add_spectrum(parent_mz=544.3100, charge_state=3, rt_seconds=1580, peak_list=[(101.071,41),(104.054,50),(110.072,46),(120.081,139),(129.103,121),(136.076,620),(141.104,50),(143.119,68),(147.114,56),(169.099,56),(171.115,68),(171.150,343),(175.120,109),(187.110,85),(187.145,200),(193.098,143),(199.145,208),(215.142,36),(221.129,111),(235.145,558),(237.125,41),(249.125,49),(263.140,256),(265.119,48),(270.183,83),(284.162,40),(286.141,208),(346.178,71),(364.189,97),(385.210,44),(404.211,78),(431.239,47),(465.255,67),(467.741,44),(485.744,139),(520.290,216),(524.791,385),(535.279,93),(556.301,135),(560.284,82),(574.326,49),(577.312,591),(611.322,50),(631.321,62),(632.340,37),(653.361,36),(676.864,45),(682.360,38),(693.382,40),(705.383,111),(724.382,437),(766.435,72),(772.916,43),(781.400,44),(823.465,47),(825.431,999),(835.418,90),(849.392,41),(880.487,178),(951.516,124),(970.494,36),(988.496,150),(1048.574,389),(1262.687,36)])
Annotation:
imm H: 110.07
imm F: 120.08
a2: 171.15
y1: 175.12
b2: 199.15
b3: 270.18
int AVD: 286.14
int VAVD: 385.21
y10(2+): 524.79
y4: 556.30
y11(2+): 574.33
y6: 766.44
y7: 823.47
y8: 880.49
y9: 951.52
y10: 1048.57
Peptide matches:
#1 VVAVDVPAGGPLPHFR, confident
Mods: none; Calculated monoisotopic mass: 1629.8991 Da; Share of listed intensity explained: 28%; Bond coverage: 10 of 15; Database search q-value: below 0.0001; Protein match: Molybdopterin molybdenumtransferase (DEACI_1416, A0A8S0W2W8); Taxon: Acididesulfobacillus acetoxydans; Neutral mass: 1629.908 Da; Order not shown by the fragments: V4-D5, P11-L12, P13-F15
Likely interfering peptide: VYTFGPTFR, 2+, precursor 544.28. Ions: b2 263.14, b3 364.19, y4 520.29, y5 577.31, y6 724.38, y7 825.43, y8 988.50

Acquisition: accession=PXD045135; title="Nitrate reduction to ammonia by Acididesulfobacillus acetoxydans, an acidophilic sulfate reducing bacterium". The sample was sourced from Acididesulfobacillus acetoxydans. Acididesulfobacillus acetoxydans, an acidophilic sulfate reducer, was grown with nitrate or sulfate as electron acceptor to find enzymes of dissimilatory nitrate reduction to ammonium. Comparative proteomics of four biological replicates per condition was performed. Sample conditions: strain: DSM 29876; material: cells; medium: anoxic basal medium with glycerol and yeast extract; time: mid-exponential phase; treatment: nitrate as electron acceptor (20 mM nitrate). enzyme=trypsin. Spectra from Orbitrap Exploris 480, fragmentation method HCD.